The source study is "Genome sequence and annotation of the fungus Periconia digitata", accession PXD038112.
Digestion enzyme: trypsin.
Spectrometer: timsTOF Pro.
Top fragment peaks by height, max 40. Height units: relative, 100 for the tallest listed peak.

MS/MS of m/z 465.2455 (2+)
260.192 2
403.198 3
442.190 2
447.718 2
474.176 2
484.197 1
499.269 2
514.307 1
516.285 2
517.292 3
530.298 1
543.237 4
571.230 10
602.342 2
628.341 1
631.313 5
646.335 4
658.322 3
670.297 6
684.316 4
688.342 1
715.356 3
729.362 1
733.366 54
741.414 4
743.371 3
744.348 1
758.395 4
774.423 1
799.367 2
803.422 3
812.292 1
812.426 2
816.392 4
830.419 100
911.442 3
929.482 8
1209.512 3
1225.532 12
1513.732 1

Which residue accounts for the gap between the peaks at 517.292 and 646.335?
The separation is 129.043, consistent with glutamate (E) at residue mass 129.043.

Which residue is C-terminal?
Lysine, symbol K.

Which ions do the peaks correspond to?
260.192 -> y2, 517.292 -> y4, 646.335 -> y5, 733.366 -> y6, 830.419 -> y7, 670.297 -> b6, 715.356 -> y6-18, 929.482 -> precursor, 442.190 -> internal PSEQ, 474.176 -> internal SEQE, 571.230 -> internal PSEQE, 684.316 -> internal PSEQEI

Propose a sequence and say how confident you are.
VPSEQEIK [99%]